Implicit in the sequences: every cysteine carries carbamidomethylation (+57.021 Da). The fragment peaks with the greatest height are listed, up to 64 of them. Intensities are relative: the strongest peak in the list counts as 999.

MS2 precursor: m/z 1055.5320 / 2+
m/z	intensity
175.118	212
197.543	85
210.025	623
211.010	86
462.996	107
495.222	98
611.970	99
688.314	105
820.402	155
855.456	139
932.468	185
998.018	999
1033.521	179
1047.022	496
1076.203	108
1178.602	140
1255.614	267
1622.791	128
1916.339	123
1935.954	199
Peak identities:
175.118  y1
820.402  y13++
855.456  b7
932.468  y7
998.018  y16++
1047.022  precursor-NH3++
1178.602  b10
1255.614  y10
1622.791  y13-NH3
1935.954  b16
Assignment: DLKNPMRPPEFPTPWER [90%]
Explained intensity: 64%
Backbone bonds with an ion: 5 of 16
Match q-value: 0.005
Measured neutral mass: 2109.049 Da
Order taken from the database: L2-N4, P5-R7, P8-E10, F11-E16

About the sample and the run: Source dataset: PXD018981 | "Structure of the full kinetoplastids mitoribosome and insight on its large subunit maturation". Species listed for the study: Leishmania tarentolae and Trypanosoma cruzi cruzi. Digestion protease: trypsin. Recorded on Q Exactive.